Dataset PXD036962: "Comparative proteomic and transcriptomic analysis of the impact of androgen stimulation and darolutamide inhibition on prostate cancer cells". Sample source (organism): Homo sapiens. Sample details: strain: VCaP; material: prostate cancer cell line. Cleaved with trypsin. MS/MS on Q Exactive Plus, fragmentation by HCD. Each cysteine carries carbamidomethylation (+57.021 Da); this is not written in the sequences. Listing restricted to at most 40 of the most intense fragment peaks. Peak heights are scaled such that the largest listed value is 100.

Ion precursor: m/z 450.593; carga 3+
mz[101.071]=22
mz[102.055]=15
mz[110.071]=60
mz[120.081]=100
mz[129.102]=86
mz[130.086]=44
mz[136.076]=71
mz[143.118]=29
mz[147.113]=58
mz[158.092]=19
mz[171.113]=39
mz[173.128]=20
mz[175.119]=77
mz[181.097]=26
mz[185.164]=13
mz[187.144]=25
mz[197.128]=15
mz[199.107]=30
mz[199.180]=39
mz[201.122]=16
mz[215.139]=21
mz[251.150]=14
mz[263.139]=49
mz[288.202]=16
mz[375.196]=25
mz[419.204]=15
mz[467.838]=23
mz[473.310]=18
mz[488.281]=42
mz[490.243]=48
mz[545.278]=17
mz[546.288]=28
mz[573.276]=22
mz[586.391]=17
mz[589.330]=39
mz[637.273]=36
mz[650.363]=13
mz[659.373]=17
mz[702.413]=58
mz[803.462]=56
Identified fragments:
y1-H2O: 129.102
immonium Y: 136.076
y1: 147.113
y1-NH3: 130.086
immonium Q: 101.071
y4: 473.310
y5: 586.391
Best match: KCAYQILVQVK 90%
Share of listed intensity explained: 23%
Bond coverage: 3 of 10
Protein: Serine/threonine-protein phosphatase 5 (PPP5C, P53041)
Measured neutral mass: 1348.757 Da
Residues the ladder does not order: K1-I6, V8-V10